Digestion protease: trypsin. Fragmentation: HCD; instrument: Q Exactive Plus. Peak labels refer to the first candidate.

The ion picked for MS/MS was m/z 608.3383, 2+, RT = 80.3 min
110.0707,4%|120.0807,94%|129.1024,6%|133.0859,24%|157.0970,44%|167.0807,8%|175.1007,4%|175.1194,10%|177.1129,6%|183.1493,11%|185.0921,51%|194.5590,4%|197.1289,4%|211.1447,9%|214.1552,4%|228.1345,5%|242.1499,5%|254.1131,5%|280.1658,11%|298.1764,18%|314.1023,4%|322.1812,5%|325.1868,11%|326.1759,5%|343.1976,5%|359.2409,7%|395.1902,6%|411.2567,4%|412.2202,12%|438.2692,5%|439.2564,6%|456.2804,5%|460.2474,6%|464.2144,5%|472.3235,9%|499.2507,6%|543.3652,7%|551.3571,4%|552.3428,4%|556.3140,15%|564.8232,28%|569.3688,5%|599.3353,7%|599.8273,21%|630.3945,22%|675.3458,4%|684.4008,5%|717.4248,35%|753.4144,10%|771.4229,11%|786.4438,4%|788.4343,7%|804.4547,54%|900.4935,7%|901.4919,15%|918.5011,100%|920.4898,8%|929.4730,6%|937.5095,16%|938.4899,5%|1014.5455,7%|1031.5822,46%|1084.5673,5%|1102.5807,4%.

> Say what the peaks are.
a2 (157.10); b2-H2O (167.08); y1 (175.12); internal-PL-CO (183.15); b2 (185.09); internal-PL (211.14); internal-LN (228.13); b3-H2O (280.17); b3 (298.18); internal-PLN (325.19); internal-SALA (343.20); y3 (359.24); b4-NH3 (395.19); b4 (412.22); y4 (472.32); b5 (499.25); y5 (543.37); y11-NH3(2+) (556.31); y11(2+) (564.82); prec-H2O(2+) (599.34); prec-NH3(2+) (599.83); y6 (630.39); y7 (717.42); y8-H2O (786.44); y8 (804.45); y9-H2O (900.49); y9 (918.50); y10 (1031.58)

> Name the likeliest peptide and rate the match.
SPLNSSSALALR
Confidence in the match: confident, 99%

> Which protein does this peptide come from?
Guanine nucleotide-binding protein-like 3 (GNL3, Q9BVP2), residues 312 to 323.

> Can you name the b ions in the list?
b2, b3, b4 and b5.

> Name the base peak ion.
For m/z 918.5011, the assignment is y9: the last 9 residues (NSSSALALR), charge 1+.

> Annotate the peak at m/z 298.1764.
The peak at m/z 298.1764 is b3: the first 3 residues (SPL), charge 1+.